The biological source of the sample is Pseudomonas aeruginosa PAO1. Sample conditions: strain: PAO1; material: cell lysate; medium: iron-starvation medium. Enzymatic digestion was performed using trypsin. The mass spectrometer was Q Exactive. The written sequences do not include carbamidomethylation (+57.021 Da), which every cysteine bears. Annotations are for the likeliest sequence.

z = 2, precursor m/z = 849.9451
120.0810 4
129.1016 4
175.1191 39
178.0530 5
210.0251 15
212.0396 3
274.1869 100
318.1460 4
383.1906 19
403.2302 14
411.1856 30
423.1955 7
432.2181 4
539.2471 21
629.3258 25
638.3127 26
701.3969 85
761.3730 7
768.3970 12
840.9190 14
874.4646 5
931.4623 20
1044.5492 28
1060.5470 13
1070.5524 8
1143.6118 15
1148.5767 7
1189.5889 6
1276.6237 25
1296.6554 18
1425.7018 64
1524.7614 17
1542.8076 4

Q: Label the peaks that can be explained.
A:
175.12	y1 +R
274.19	y2 +V
403.23	y3 +E
629.33	y5 +PE
701.40	y11^2+
411.19	b4
539.25	b5 +Q
638.31	b6 +V
1070.55	b9 +LYR
1296.66	b11 +PE
1425.70	b12 +E
1524.76	b13 +V
768.40	y6-NH3
931.46	y7-NH3
1044.55	y8-NH3
1143.61	y9-NH3
383.19	a4

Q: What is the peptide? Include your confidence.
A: (-17.03)-QADIQVLYRPEEVR [confident, 99%]